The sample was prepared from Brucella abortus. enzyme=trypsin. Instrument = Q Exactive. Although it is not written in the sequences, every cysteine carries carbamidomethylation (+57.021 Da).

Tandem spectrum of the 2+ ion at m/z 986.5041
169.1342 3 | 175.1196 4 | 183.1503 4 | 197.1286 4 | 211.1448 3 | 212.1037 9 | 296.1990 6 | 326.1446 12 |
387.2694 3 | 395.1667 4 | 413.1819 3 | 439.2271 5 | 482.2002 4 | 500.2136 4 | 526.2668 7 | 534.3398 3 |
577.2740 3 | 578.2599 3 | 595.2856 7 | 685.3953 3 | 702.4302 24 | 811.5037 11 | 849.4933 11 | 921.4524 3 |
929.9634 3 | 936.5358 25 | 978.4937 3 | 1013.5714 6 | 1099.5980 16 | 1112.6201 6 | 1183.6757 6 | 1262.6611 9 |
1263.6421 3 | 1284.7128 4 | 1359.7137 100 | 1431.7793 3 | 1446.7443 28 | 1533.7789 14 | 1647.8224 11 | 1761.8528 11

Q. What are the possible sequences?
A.
1) LPNNSSPYYSFPAFLVR (confident, 99%)

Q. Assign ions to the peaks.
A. 175.1196 (y1+) | 183.1503 (a2+) | 211.1448 (b2+) | 212.1037 (int PN) | 326.1446 (int PNN) | 387.2694 (y3+) | 413.1819 (int PNNS) | 439.2271 (b4+) | 500.2136 (int PNNSS) | 526.2668 (b5+) | 534.3398 (y4+) | 595.2856 (b6-H2O+) | 702.4302 (y6+) | 849.4933 (y7+) | 921.4524 (y16-NH3++) | 929.9634 (y16++) | 936.5358 (y8+) | 1099.5980 (y9+) | 1262.6611 (y10+) | 1359.7137 (y11+) | 1446.7443 (y12+) | 1533.7789 (y13+) | 1647.8224 (y14+) | 1761.8528 (y15+)

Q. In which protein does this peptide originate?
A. Hypothetical sulfate ABC transporter, sulfate-binding protein (BruAb1_1330, Q57CH1), residues 109 to 125.